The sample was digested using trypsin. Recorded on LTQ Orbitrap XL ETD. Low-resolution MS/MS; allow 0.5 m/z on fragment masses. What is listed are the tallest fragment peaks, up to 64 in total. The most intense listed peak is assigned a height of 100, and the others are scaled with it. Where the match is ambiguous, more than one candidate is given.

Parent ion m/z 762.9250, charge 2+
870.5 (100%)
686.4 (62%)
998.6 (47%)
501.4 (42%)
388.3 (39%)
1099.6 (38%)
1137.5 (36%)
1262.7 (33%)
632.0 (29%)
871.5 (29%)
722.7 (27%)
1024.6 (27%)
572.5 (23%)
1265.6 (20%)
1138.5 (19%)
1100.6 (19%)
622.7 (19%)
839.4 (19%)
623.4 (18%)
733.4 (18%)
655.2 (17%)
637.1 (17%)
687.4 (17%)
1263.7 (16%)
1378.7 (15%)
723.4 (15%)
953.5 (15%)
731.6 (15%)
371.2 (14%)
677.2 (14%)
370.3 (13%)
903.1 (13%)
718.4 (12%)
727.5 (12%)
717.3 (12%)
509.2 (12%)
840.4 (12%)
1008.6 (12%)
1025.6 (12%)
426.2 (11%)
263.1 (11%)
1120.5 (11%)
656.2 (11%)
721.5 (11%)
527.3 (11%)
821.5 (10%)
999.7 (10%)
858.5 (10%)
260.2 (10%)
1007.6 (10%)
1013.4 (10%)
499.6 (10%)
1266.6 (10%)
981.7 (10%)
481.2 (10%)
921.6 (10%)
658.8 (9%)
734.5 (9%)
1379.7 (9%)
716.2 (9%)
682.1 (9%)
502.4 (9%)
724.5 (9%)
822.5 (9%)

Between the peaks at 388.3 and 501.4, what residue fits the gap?
Here the gap is 113.1, a match for leucine or isoleucine (L/I) with its residue mass of 113.1.

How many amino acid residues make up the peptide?
Number of residues: 13.

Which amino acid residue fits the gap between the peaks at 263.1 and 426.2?
The match is tyrosine (Y): gap 163.1, residue mass 163.1.

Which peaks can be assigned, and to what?
y2 = 260.2; y3 = 388.3; y4 = 501.4; y5 = 572.5; y6 = 686.4; y8 = 870.5; y9 = 998.6; y10 = 1099.6; y11 = 1262.7; y11++ = 632.0; b2 = 263.1; b3 = 426.2; b4 = 527.3; b5 = 655.2; b7 = 839.4; b8 = 953.5; b9 = 1024.6; b10 = 1137.5; b11 = 1265.6; b12 = 1378.7; y3-H2O = 370.3; y3-NH3 = 371.2; b4-H2O = 509.2; b7-H2O = 821.5; b9-NH3 = 1007.6; b10-NH3 = 1120.5; y4 M+1 = 502.4; y6 M+1 = 687.4; b7 M+1 = 840.4; y8 M+1 = 871.5; y9 M+1 = 999.7; b9 M+1 = 1025.6; y10 M+1 = 1100.6; b10 M+1 = 1138.5; y11 M+1 = 1263.7; b11 M+1 = 1266.6; b12 M+1 = 1379.7

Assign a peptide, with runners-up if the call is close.
YVYTQIANAIQLK (confident, 99%)

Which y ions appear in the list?
y2, y3, y4, y5, y6, y8, y9, y10 and y11.